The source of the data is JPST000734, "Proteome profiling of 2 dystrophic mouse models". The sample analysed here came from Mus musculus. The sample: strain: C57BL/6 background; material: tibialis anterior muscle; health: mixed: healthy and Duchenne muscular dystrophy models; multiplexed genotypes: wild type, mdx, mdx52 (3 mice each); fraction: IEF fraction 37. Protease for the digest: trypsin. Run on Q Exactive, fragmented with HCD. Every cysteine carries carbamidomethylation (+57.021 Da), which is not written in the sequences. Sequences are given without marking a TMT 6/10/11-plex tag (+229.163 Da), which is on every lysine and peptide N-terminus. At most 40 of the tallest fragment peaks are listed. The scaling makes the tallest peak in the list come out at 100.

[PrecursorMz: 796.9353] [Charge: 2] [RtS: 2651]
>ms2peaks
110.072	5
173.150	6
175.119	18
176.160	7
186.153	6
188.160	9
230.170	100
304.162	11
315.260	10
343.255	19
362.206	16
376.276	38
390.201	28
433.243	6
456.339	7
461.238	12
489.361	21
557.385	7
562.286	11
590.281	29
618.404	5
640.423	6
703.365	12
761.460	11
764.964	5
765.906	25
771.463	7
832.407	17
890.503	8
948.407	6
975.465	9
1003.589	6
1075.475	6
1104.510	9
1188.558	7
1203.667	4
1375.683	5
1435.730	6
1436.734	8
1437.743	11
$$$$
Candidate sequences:
#1 CAELEE[Methyl]ELK (confidence 90%)
Modified residues: methylation on E6 | Monoisotopic mass: 1591.8533 Da | Source protein: Tropomyosin alpha-1 chain (Tpm1, P58771) | Location: 190-198
Fragment assignments: y1 at 376.276; y2 at 489.361; y3 at 618.404; y4 at 761.460; y5 at 890.503; y6 at 1003.589; y8 at 1203.667; b1 at 390.201; b2 at 461.238; b3 at 590.281; b4 at 703.365; b5 at 832.407; b6 at 975.465; b7 at 1104.510; a1 at 362.206; a2 at 433.243; a3 at 562.286; whole tag at 230.170